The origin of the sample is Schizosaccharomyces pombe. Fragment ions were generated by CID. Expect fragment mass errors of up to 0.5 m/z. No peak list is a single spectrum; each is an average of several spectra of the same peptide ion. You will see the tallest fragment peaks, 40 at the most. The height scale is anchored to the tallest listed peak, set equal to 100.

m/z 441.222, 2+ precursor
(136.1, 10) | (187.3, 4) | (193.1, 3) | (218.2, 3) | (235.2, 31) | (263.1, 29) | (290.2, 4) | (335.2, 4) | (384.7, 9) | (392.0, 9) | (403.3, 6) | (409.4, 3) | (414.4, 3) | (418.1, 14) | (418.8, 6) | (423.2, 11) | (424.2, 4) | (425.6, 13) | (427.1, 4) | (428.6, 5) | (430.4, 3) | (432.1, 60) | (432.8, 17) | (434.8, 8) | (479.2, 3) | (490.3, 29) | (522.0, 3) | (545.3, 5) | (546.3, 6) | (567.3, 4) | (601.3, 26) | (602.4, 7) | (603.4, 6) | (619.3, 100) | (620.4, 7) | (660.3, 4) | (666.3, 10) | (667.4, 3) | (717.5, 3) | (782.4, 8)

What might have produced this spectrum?
VYESIDR (prob. 99%)

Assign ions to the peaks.
* 290.2 = y2
* 403.3 = y3
* 490.3 = y4
* 619.3 = y5
* 782.4 = y6
* 392.0 = y6++
* 263.1 = b2
* 479.2 = b4
* 601.3 = y5-H2O
* 235.2 = a2
* 432.1 = precursor-H2O++
* 136.1 = Y immonium
* 620.4 = y5 iso1

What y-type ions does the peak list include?
y2, y3, y4, y5 and y6.

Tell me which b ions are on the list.
b2 and b4.